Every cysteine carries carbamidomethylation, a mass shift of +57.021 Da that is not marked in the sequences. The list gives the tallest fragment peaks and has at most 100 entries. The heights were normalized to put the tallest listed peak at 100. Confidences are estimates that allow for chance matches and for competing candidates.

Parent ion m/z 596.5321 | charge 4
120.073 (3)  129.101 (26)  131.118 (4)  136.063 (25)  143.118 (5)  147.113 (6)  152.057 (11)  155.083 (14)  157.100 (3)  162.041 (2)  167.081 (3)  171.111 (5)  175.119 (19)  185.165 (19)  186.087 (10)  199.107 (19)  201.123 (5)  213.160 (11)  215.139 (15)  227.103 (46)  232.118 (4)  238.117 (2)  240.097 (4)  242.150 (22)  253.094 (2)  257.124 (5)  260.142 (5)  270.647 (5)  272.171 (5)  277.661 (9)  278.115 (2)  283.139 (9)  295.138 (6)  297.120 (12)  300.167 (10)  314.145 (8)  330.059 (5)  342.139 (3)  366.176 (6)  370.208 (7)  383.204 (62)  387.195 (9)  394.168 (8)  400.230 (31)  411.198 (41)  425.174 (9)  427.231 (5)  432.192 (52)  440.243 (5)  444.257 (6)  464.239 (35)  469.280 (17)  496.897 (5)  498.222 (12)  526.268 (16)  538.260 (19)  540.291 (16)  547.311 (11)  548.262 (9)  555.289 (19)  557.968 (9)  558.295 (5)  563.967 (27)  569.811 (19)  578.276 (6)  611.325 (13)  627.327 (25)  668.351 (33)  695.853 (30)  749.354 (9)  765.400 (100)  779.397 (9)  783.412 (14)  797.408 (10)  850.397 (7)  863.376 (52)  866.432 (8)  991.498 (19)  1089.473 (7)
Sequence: LQQGAGLESPQGQPEPGAAS[+79.9663]PQR, probability 99%
Modified residues: phosphorylation on S20
Precursor error: +1.2 ppm
Bond coverage: 9 of 22
Neutral mass: 2382.099 Da
Residues the ladder does not order: L1-Q2, A5-G6, L7-E8, S9-Q13, P14-E15, P16-S20, P21-Q22
Fragment matches:
175.119 y1 +R
400.230 y3 +PQ
863.376 y8
432.192 y8 2+
1089.473 y10 +PE
242.150 b2 +LQ
370.208 b3 +Q
427.231 b4 +G
555.289 b6 +AG
797.408 b8 +LE
383.204 y3-NH3
540.291 y5-H3PO4
270.647 y5-H3PO4 2+
611.325 y6-H3PO4
668.351 y7-H3PO4
765.400 y8-H3PO4
991.498 y10-H3PO4
538.260 b6-NH3
779.397 b8-H2O
866.432 b9-H2O
143.118 internal-GL-CO
155.083 internal-PG
171.111 internal-GL
186.087 internal-QG
199.107 internal-PE-CO
227.103 internal-PE
257.124 internal-QQ
283.139 internal-PQG
314.145 internal-QQG
411.198 internal-PQGQ

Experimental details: Sample from Homo sapiens. Sample conditions: material: cancer cell line. Protein cleavage by trypsin. These spectra were measured on Q Exactive Plus.